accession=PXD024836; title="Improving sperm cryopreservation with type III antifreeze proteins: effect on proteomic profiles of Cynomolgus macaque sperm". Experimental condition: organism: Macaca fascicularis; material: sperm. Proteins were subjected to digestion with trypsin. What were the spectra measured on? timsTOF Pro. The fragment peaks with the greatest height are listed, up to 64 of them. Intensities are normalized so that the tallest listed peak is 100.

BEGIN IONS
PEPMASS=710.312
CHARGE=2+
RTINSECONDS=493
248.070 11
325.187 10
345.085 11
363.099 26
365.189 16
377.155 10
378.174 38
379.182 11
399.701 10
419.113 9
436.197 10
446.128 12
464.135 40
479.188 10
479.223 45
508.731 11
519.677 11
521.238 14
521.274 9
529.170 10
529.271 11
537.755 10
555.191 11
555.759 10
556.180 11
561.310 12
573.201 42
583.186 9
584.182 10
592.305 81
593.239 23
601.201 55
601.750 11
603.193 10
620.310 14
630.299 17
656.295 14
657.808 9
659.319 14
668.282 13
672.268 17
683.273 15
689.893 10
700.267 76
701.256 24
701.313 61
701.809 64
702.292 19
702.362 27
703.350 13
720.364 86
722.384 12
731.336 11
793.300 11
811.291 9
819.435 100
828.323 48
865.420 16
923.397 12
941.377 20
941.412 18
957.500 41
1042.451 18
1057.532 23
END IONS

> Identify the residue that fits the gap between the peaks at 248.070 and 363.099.
Between the peaks lies a gap of 115.029, matching aspartate (D), for which the residue mass is 115.027.

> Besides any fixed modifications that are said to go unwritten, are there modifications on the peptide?
Yes, it carries carbamidomethylation on C1 and carbamidomethylation on C10.

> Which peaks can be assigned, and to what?
378.174 y(3) +C[Carbamidomethyl]AK, 479.223 y(4) +T, 592.305 y(5) +L, 720.364 y(6) +Q, 819.435 y(7) +V, 1057.532 y(9) +TH, 529.271 y(9)^2+, 630.299 y(11)^2+ +SD, 248.070 b(2) +C[Carbamidomethyl]S, 363.099 b(3) +D, 464.135 b(4) +T, 601.201 b(5) +H, 700.267 b(6) +V, 828.323 b(7) +Q, 941.412 b(8) +L, 1042.451 b(9) +T, 601.750 b(10)^2+ +C[Carbamidomethyl], 702.362 y(6)-H2O, 703.350 y(6)-NH3, 345.085 b(3)-H2O, 446.128 b(4)-H2O, 583.186 b(5)-H2O, 811.291 b(7)-NH3, 923.397 b(8)-H2O, 593.239 b(10)-NH3^2+, 573.201 a(5), 672.268 a(6), 701.313 parent-H2O^2+, 701.809 parent-NH3^2+, 365.189 int. HVQ

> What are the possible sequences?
{"C[Carbamidomethyl]SDTHVQLTC[Carbamidomethyl]AK": "99%"}